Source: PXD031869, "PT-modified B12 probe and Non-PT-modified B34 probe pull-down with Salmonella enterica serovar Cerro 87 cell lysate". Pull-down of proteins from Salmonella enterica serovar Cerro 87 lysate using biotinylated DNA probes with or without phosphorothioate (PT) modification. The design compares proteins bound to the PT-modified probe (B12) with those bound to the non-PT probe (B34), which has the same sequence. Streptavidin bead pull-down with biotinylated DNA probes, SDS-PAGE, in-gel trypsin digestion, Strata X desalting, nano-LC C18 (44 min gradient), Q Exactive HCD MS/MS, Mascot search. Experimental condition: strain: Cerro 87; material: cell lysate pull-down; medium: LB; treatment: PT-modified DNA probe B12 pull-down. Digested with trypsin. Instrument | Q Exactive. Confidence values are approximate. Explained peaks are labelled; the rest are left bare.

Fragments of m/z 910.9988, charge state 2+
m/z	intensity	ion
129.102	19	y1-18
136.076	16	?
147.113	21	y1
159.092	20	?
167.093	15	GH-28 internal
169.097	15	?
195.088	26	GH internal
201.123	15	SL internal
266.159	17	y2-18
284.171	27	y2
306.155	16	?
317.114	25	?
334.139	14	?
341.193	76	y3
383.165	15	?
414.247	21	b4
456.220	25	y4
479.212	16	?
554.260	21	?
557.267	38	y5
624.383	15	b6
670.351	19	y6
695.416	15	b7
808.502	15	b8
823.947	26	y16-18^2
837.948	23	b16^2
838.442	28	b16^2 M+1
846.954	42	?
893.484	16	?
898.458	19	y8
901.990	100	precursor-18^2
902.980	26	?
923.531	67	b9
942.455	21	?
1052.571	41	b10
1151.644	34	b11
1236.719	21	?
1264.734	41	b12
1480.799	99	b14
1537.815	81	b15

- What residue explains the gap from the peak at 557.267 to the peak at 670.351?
  The two peaks differ by 113.084; this matches leucine or isoleucine (L/I), residue mass 113.084.

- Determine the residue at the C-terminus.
  Lysine (K)

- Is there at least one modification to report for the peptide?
  No reportable modification.

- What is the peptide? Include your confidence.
  RGSLPIALDEVITDGHK (near certain, 99%)

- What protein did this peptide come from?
  Aldehyde-alcohol dehydrogenase (adhE, A0A2T9QFM1), residues 464 to 480; the same sequence is also encoded elsewhere (other genes: 1).

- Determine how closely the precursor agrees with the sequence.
  Theoretical m/z 910.9969; mass error +2.1 ppm.

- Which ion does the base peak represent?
  m/z 901.990 is identified as precursor-18^2, representing the whole peptide after loss of water.

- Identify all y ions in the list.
  y1, y2, y3, y4, y5, y6 and y8.